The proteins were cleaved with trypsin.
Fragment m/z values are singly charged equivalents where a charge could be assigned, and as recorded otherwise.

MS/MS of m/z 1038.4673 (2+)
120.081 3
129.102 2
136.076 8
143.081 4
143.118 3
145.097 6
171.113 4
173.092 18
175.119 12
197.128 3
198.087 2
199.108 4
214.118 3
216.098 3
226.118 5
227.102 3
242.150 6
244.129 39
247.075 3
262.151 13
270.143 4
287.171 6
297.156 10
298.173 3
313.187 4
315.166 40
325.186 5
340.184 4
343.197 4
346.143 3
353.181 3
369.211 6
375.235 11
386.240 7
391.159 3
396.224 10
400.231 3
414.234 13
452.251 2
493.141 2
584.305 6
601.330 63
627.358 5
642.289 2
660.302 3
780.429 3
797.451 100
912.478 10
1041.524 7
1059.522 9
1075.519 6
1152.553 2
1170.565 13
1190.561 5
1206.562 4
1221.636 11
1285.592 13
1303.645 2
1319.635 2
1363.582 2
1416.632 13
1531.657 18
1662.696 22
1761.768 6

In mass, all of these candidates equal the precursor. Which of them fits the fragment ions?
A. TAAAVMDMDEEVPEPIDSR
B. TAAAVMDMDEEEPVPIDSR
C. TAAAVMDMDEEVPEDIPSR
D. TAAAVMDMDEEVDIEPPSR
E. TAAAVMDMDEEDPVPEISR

The answer is E. Tally of matched b and y ions: 15 for A, 15 for B, 15 for C, 15 for D and 18 for E.

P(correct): 99%
Fragment assignments:
| m/z | ion |
|---|---|
| 175.119 | y1 +R |
| 262.151 | y2 +S |
| 375.235 | y3 +I |
| 601.330 | y5 +PE |
| 797.451 | y7 +PV |
| 912.478 | y8 +D |
| 1041.524 | y9 +E |
| 1170.565 | y10 +E |
| 1285.592 | y11 +D |
| 1416.632 | y12 +M |
| 1531.657 | y13 +D |
| 1662.696 | y14 +M |
| 1761.768 | y15 +V |
| 173.092 | b2 +TA |
| 244.129 | b3 +A |
| 315.166 | b4 +A |
| 414.234 | b5 +V |
| 660.302 | b7 +MD |
| 584.305 | y5-NH3 |
| 780.429 | y7-NH3 |
| 1152.553 | y10-H2O |
| 226.118 | b3-H2O |
| 297.156 | b4-H2O |
| 396.224 | b5-H2O |
| 642.289 | b7-H2O |
| 145.097 | a2 |
| 287.171 | a4 |
| 386.240 | a5 |
| 143.081 | internal AA |
| 143.118 | internal AV-CO |
| 171.113 | internal AV |
| 197.128 | internal PV |
| 199.108 | internal PE-CO |
| 214.118 | internal AAA |
| 227.102 | internal PE |
| 242.150 | internal AAV |
| 247.075 | internal MD |
| 313.187 | internal AAAV |
| 340.184 | internal PEI |
| 346.143 | internal VMD |
| 493.141 | internal MDMD |